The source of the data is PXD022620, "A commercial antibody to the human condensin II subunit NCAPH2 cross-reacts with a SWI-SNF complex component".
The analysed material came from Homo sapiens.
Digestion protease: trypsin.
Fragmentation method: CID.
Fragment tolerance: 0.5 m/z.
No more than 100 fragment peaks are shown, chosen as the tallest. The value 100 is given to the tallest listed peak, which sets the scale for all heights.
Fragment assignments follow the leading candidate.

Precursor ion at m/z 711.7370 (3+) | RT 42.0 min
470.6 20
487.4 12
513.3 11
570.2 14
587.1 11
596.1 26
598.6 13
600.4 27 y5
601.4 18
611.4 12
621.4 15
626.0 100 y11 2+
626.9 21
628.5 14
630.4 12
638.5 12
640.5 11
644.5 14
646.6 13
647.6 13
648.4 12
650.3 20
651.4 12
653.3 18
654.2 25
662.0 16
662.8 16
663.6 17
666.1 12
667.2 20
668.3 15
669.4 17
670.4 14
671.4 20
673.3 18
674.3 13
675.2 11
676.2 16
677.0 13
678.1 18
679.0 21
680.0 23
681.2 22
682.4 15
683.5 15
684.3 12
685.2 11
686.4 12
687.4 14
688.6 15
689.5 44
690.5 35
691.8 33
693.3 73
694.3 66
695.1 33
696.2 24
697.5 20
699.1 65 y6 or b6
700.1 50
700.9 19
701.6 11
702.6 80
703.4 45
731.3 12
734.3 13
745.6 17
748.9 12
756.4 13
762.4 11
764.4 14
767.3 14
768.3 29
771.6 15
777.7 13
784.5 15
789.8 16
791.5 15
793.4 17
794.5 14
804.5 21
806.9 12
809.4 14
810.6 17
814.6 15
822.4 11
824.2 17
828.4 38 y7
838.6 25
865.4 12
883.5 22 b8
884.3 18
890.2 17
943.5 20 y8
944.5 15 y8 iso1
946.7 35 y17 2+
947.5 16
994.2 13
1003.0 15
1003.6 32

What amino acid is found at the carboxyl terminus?
That is arginine (R).

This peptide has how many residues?
It contains 19 residues.

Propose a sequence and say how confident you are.
* KLLSKEPSPPIDEVINTPR (confidence 0.99)

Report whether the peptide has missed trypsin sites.
2 skipped, after K1 and K5.